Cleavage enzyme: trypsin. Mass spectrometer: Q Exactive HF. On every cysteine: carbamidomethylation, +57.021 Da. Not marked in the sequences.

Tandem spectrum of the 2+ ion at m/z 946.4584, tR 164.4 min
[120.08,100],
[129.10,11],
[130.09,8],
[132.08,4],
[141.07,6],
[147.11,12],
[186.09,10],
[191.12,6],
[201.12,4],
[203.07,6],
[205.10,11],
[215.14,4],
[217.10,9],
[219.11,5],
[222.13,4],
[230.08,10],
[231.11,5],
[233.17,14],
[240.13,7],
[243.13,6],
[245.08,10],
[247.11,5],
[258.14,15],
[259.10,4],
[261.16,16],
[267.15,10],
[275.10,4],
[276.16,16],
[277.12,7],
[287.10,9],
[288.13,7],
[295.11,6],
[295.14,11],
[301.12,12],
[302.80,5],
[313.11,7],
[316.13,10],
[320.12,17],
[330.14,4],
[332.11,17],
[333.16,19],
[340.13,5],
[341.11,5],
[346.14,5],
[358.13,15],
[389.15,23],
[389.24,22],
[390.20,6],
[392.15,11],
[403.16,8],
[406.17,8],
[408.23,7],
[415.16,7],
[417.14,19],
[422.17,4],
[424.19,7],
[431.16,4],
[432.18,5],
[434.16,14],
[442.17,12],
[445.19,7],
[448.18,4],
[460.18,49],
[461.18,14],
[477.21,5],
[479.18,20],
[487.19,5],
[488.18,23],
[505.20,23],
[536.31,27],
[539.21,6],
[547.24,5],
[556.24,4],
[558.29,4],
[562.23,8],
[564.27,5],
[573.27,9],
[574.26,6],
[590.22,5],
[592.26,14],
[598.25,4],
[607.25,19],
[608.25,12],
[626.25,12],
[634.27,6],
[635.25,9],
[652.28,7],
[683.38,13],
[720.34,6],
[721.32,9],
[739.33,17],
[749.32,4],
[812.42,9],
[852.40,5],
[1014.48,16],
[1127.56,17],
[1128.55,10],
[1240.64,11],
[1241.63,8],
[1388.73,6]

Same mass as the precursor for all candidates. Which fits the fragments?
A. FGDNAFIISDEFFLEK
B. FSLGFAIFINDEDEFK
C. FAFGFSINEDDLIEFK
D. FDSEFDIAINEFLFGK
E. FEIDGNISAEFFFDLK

Candidate A. Looking at matched b and y ions, we get 14 for A, 1 for B, 3 for C, 3 for D and 3 for E.

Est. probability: 99%
Peak annotations:
  120.08 immonium F
  536.31 y4
  505.20 b5
  488.18 b5-NH3
  389.24 y3
  479.18 SDEF internal
  417.14 b4-NH3
  333.16 NAF internal
  1127.56 y9
  332.11 SDE internal
  320.12 b3
  276.16 y2
  1014.48 y8
  258.14 y2-H2O
  358.13 GDNA internal
  434.16 b4
  683.38 y5
  301.12 DNA internal
  147.11 y1
  205.10 b2
  392.15 DEF internal
  129.10 y1-H2O
  1240.64 y10
  287.10 GDN internal
  635.25 b6-NH3
  812.42 y6
  130.09 y1-NH3
  406.17 a4
  445.19 ISDE internal
  424.19 EFF internal
  652.28 b6
  408.23 FFL internal
  390.20 FLE internal
  539.21 DEFF internal
  487.19 b5-H2O
  477.21 a5
  448.18 DNAF internal